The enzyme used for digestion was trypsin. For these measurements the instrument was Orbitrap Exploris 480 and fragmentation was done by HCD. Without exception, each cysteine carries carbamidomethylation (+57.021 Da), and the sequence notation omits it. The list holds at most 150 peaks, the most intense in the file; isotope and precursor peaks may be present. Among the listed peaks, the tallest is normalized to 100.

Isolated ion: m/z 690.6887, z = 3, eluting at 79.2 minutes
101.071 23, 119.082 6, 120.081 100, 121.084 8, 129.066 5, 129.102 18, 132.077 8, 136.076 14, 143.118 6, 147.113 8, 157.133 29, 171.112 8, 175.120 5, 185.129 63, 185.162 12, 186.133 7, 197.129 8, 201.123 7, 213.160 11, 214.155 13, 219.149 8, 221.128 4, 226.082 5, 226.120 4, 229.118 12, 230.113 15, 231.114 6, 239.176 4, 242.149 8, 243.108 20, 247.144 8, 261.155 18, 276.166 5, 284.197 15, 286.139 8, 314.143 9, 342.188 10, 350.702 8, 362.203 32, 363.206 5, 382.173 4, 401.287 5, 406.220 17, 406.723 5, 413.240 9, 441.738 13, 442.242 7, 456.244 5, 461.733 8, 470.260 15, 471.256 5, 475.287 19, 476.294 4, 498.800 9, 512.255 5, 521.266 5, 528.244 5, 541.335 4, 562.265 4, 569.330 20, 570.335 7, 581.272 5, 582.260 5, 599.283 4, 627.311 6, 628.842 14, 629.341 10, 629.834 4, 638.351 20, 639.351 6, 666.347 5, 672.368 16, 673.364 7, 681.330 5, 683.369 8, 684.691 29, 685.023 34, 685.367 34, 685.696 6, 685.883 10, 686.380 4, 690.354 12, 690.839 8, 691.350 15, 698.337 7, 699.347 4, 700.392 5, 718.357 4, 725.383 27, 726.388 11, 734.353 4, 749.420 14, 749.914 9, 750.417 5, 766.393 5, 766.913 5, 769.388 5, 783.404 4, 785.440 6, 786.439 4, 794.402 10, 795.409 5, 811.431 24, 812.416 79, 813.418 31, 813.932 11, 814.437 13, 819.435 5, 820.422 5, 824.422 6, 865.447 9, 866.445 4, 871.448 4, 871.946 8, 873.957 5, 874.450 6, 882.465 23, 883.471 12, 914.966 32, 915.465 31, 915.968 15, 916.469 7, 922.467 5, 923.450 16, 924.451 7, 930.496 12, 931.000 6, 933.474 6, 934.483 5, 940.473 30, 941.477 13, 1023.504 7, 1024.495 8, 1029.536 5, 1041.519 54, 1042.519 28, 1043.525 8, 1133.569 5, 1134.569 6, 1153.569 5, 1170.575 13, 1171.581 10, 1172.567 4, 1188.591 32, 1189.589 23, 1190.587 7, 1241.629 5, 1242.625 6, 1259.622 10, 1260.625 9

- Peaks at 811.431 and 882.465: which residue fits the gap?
  A gap of 71.034 fits alanine (A), residue mass 71.037.

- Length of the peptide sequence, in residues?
  Residues: 19.

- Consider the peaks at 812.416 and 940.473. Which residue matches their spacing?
  The distance between the peaks is 128.057, which fits the residue mass of glutamine (Q), 128.059.

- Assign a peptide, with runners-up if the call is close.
  LAVEGVNQAFTQSSYLTNK
Confidence: 99%

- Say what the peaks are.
  147.113	y(1)
261.155	y(2)
362.203	y(3)
475.287	y(4)
638.351	y(5)
725.383	y(6)
812.416	y(7)
940.473	y(8)
1041.519	y(9)
521.266	y(9) 2+
1188.591	y(10)
1259.622	y(11)
185.129	b(2)
284.197	b(3)
413.240	b(4)
470.260	b(5)
569.330	b(6)
683.369	b(7)
811.431	b(8)
882.465	b(9)
1029.536	b(10)
129.102	y(1)-H2O
922.467	y(8)-H2O
923.450	y(8)-NH3
461.733	y(8)-H2O 2+
1023.504	y(9)-H2O
1024.495	y(9)-NH3
512.255	y(9)-H2O 2+
1170.575	y(10)-H2O
666.347	b(7)-NH3
794.402	b(8)-NH3
865.447	b(9)-NH3
157.133	a(2)
541.335	a(6)
684.691	precursor-H2O 3+
143.118	internal-AV-CO
171.112	internal-AV
201.123	internal-VE-CO
229.118	internal-VE
230.113	internal-TQ
243.108	internal-NQ
286.139	internal-VEG
314.143	internal-NQA
101.071	Q immonium
120.081	F immonium
136.076	Y immonium
121.084	F immonium iso1
186.133	b(2) iso1
363.206	y(3) iso1
476.294	y(4) iso1
570.335	b(6) iso1
639.351	y(5) iso1
685.023	precursor-H2O 3+ iso1
726.388	y(6) iso1
795.409	b(8)-NH3 iso1
813.418	y(7) iso1
866.445	b(9)-NH3 iso1
883.471	b(9) iso1
924.451	y(8)-NH3 iso1
941.477	y(8) iso1
1042.519	y(9) iso1
1043.525	y(9) iso2
1171.581	y(10)-H2O iso1
1189.589	y(10) iso1
1190.587	y(10) iso2
1260.625	y(11) iso1